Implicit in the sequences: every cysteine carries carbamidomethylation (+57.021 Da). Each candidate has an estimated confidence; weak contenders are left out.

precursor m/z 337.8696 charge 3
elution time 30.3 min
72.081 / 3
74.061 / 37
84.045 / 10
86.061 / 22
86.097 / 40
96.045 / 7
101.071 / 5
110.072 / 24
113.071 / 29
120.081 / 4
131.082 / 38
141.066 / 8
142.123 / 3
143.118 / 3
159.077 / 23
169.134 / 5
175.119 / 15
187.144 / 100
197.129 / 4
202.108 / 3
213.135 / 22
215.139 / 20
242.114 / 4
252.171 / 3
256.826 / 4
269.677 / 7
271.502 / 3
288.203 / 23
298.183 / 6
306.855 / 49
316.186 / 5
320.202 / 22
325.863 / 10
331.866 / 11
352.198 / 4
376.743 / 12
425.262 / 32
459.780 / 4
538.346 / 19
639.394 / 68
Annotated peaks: {"y1+": 175.119, "y2+": 288.203, "y3+": 425.262, "y3++": 213.135, "y4+": 538.346, "y4++": 269.677, "y5+": 639.394, "y5++": 320.202, "y6++": 376.743, "b2+": 159.077, "b2-H2O+": 141.066, "b3-H2O+": 242.114, "a2+": 131.082, "parent-H2O+++": 331.866, "int. TI-CO": 187.144, "int. TI-H2O": 197.129, "int. TI": 215.139, "int. TTI": 316.186, "int. TLH": 352.198, "imm T": 74.061, "imm L/I": 86.097, "imm H": 110.072}
Ranked matches:
* GTTITLHLR: 0.99
Chemical formula: C44H78N14O13 | Explained intensity: 75% | Cleavages seen: 7 of 8 | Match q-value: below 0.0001 | Source protein: Chaperone protein HtpG (htpG, Q0K8D7) | Position in protein: 174-182 | Species: Cupriavidus necator | Order not shown by the fragments: G1-T2

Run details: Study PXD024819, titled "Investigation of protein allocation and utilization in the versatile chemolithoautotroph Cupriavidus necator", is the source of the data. The sample analysed here came from Cupriavidus necator H16. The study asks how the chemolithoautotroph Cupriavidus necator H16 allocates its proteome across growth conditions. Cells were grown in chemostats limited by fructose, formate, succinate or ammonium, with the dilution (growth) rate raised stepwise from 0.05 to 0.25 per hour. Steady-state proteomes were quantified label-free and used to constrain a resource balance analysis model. Experimental condition: strain: H16 (DSM 428); genome: GCA_000009285.2; material: whole cells; setting: chemostat steady state; medium: minimal medium, ammonium limitation (fructose carbon source); dilution rate: 0.25 per hour. The peptides come from proteins digested with trypsin. Fragmentation by HCD; spectra measured on Q Exactive HF.